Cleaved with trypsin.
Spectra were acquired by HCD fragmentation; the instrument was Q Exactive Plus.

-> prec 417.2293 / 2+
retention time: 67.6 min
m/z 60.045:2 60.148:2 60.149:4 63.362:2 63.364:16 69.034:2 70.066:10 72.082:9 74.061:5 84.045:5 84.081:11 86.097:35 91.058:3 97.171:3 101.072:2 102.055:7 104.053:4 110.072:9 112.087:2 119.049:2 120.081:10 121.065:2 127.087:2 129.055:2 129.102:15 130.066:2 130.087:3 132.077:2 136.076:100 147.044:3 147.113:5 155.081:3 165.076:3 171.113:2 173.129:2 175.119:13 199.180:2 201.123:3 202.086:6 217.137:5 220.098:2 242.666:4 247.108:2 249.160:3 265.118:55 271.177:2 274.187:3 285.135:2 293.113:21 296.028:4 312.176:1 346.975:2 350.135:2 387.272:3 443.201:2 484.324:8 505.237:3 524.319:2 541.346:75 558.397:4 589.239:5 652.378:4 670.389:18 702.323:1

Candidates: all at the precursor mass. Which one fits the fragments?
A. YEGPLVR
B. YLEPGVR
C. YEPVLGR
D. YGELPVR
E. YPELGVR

A, i.e. YEGPLVR.

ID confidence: 99%
Interpreted peaks:
imm P	70.066
imm V	72.082
imm E-H2O	84.045
imm L/I	86.097
imm E	102.055
imm R-NH3	112.087
int GP-CO	127.087
imm Y	136.076
int GP	155.081
y1	175.119
y4++	242.666
a2	265.118
y5++	271.177
y2	274.187
b2	293.113
b3	350.135
y3	387.272
y4	484.324
y5-NH3	524.319
y5	541.346
y6-H2O	652.378
y6	670.389